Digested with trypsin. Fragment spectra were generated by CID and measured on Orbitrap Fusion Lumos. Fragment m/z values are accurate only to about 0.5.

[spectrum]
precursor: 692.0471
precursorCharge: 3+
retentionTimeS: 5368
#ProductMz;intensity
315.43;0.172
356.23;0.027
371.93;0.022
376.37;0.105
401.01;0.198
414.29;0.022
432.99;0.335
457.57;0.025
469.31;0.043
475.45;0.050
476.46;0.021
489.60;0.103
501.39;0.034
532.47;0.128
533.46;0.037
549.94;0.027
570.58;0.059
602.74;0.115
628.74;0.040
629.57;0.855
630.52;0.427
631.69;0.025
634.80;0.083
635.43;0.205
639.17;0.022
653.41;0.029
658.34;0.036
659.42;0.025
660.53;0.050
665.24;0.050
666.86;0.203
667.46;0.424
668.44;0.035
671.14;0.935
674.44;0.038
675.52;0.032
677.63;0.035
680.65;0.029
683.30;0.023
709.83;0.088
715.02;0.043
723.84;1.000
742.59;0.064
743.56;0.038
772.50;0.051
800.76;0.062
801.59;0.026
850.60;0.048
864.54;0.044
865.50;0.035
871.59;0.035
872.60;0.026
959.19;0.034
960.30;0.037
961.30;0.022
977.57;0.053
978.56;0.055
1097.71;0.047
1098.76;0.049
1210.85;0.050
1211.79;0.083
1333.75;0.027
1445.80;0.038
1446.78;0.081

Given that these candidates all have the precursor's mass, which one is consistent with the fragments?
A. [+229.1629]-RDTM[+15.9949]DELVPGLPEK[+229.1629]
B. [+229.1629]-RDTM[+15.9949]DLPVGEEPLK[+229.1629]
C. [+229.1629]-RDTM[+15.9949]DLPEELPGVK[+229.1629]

C: [+229.1629]-RDTM[+15.9949]DLPEELPGVK[+229.1629]. Totals of matched b and y ions: 9 for A, 11 for B and 20 for C.

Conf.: firm, 99%
Peak labels:
315.43 y4++
371.93 y5++
376.37 y1
432.99 b5++
475.45 y2
476.46 y2 M+1
489.60 b6++
501.39 b2
532.47 y3
533.46 y3 M+1
602.74 b8++
629.57 y4
630.52 y4 M+1
666.86 b9++
723.84 b10++
742.59 y5
743.56 y5 M+1
864.54 b5
871.59 y6
977.57 b6
1097.71 y8
1210.85 y9
1445.80 b10